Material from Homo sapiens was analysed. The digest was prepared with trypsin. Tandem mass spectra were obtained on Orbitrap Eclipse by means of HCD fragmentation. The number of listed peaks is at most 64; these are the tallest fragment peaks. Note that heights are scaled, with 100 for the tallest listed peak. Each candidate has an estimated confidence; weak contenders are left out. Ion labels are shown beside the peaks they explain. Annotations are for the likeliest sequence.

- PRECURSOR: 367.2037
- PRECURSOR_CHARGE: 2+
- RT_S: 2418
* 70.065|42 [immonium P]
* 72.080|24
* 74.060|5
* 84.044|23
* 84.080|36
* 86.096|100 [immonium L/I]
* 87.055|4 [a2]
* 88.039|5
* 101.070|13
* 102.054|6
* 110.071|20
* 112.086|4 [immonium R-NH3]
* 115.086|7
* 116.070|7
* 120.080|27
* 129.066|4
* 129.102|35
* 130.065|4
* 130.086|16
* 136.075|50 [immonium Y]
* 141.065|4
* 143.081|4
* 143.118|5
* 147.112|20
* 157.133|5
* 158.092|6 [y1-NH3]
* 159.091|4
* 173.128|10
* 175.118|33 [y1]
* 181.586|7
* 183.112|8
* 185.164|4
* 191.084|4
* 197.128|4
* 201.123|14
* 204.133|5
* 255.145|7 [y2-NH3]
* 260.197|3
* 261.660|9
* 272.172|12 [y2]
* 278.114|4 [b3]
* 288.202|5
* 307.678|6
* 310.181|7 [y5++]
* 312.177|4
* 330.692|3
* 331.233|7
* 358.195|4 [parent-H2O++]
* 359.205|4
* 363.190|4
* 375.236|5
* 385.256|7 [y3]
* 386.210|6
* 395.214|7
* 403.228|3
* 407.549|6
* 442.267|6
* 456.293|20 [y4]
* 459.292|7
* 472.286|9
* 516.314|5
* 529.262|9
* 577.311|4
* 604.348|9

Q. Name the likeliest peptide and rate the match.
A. GGYAIPR [98%]

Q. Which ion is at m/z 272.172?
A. Peak at m/z 272.172, assigned y2: the last 2 residues (PR), charge 1+.